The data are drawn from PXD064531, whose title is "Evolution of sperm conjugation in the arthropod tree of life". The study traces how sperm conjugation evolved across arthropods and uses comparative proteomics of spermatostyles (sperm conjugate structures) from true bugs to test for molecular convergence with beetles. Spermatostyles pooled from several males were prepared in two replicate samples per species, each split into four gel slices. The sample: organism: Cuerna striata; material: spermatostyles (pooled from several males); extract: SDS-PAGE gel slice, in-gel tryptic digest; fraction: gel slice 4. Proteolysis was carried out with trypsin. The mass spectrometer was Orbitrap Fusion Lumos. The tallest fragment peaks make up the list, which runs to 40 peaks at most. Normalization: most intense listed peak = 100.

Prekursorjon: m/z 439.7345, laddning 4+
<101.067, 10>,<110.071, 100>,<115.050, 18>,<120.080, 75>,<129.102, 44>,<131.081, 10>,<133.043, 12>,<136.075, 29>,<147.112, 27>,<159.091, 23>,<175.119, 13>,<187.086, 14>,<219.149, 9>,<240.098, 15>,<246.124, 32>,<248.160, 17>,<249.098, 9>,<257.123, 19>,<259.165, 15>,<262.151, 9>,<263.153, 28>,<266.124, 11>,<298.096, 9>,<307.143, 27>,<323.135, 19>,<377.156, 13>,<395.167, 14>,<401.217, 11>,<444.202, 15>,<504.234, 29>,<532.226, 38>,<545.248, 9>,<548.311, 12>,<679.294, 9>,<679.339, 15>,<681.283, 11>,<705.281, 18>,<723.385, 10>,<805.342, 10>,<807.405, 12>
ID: unknown
Measured neutral mass: 1754.909 Da